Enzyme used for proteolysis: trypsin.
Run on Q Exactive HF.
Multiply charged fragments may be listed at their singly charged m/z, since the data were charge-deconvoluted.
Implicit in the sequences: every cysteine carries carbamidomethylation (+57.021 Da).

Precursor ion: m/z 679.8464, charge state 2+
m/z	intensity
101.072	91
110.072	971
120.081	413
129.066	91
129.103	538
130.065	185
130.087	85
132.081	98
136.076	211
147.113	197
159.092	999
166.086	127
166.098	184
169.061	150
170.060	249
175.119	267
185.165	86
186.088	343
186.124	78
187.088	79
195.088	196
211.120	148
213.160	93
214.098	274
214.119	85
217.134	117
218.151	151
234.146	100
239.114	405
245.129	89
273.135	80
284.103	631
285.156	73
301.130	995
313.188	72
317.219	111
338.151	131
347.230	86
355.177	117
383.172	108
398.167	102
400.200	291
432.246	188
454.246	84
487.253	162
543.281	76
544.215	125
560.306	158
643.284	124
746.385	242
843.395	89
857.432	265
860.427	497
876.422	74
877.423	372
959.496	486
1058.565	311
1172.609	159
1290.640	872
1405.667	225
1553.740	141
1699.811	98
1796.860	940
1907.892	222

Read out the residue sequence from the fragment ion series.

Precursor (2+) at m/z 679.8464: neutral mass 1357.678 Da.

y ladder as read from the C-terminus, with water plus a proton (19.018) as the base:
y1 147.113: +128.095 = K
y2 218.151: +71.038 = A
y3 317.219: +99.068 = V
y4 432.246: +115.027 = D
y5 560.306: +128.060 = Q
y6 746.385: +186.079 = W
y7 860.427: +114.042 = N
y8 959.496: +99.069 = V
y9 1058.565: +99.069 = V
y10 1172.609: +114.044 = N
Going from the last y ion to the whole peptide (MH+): 186.08 = W

b fragments, read from the N-terminus, starting with one proton (1.007):
b2 301.130: +300.123 = possibly H + Y, or N + W
b3 400.200: +99.070 = V

The peptide comes out as WNVVNWQDVAK, calculated mass 1357.678 Da.

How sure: firm, 99%
What each peak is: 147.113 (y1 +K), 218.151 (y2 +A), 317.219 (y3 +V), 432.246 (y4 +D), 560.306 (y5 +Q), 746.385 (y6 +W), 860.427 (y7 +N), 959.496 (y8 +V), 1058.565 (y9 +V), 1172.609 (y10 +N), 301.130 (b2 +WN), 400.200 (b3 +V), 129.103 (y1-H2O), 130.087 (y1-NH3), 543.281 (y5-NH3), 843.395 (y7-NH3), 284.103 (b2-NH3), 383.172 (b3-NH3), 273.135 (a2), 313.188 (int NVV), 544.215 (int NWQD), 101.072 (imm. Q), 159.092 (imm. W)